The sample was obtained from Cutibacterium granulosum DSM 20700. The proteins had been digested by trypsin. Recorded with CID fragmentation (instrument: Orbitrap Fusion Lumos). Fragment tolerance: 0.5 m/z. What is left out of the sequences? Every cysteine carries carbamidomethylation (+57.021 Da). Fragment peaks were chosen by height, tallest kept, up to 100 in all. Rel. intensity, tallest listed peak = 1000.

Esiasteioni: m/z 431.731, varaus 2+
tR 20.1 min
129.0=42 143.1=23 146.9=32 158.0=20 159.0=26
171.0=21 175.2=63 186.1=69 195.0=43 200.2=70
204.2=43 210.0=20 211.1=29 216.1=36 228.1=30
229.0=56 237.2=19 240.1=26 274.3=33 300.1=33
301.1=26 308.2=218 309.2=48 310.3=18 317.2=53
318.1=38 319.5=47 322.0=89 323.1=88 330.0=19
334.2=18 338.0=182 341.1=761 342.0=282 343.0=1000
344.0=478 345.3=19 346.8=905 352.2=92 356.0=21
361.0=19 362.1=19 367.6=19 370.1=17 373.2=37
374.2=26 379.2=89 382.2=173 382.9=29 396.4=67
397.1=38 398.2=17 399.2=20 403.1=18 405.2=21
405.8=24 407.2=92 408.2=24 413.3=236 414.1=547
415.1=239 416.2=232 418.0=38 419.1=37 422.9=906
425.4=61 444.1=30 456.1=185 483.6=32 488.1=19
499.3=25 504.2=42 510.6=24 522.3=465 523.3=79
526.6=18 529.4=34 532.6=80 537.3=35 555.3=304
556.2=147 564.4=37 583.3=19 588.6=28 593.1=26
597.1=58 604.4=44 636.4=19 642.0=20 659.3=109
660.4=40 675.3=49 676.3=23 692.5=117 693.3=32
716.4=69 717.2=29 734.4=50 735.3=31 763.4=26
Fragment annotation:
| m/z | ion |
|---|---|
| 204.2 | y(2) |
| 341.1 | y(3) |
| 456.1 | y(4) |
| 555.3 | y(5) |
| 692.5 | y(6) |
| 346.8 | y(6)++ |
| 763.4 | y(7) |
| 382.2 | y(7)++ |
| 171.0 | b(2) |
| 308.2 | b(3) |
| 407.2 | b(4) |
| 522.3 | b(5) |
| 659.3 | b(6) |
| 716.4 | b(7) |
| 186.1 | y(2)-H2O |
| 537.3 | y(5)-H2O |
| 675.3 | y(6)-NH3 |
| 143.1 | a(2) |
| 379.2 | a(4) |
| 422.9 | parent-H2O++ |
| 408.2 | b(4) isotope |
| 523.3 | b(5) isotope |
| 556.2 | y(5) isotope |
| 660.4 | b(6) isotope |
| 676.3 | y(6)-NH3 isotope |
| 693.3 | y(6) isotope |
| 717.2 | b(7) isotope |
Best hit: VAHVDHGK
Certainty: 0.99
Modified residues: none
Molecular formula: C37H59N13O11
Theoretical neutral mass: 861.4457 Da
Explained intensity: 48%
Cleavages seen: 7 of 7
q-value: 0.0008
Protein: Large ribosomal subunit assembly factor BipA (bipA, U1FAX6)
Organism: Cutibacterium granulosum
Specificity: one end was not made by the enzyme
Residues whose order the peaks leave open: none